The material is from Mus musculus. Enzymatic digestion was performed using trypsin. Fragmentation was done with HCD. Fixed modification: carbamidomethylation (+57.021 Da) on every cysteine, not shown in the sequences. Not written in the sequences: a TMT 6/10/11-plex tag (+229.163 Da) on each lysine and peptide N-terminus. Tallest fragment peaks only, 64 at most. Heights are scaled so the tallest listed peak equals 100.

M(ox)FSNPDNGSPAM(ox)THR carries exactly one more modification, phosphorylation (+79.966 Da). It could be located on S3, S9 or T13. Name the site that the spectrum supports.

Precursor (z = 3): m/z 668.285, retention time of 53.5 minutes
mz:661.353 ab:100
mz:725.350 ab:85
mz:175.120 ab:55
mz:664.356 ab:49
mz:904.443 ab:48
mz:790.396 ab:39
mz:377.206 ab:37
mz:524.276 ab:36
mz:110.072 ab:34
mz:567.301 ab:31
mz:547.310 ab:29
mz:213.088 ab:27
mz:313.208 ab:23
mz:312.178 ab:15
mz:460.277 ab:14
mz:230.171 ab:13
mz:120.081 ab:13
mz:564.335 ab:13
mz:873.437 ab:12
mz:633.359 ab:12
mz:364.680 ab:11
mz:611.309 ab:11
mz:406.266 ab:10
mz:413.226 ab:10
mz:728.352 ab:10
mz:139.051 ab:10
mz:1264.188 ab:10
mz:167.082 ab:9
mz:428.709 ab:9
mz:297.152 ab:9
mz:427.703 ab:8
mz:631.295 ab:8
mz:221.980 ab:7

The modification is placed on S9, which gives M(ox)FSNPDNGS(ph)PAM(ox)THR. When tested against y6 2+ at 364.680, y3 at 413.226 and y6 at 728.352, the placement at S9 holds and the placement at T13 does not. b3 at 611.309 and b4 at 725.350 can be explained by S9 but not by S3.

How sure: 99%
Identified fragments:
imm H	110.072
imm F	120.081
y1	175.120
int. PD	213.088
whole tag	230.171
y2	312.178
y6 2+	364.680
b1	377.206
y3	413.226
y8-H3PO4 2+	427.703
b2-CH4SO	460.277
b2	524.276
b3-CH4SO	547.310
y5-CH4SO	567.301
b3	611.309
y5	631.295
b4-CH4SO	661.353
y6-CH4SO	664.356
b4	725.350
y6	728.352
b6-CH4SO	873.437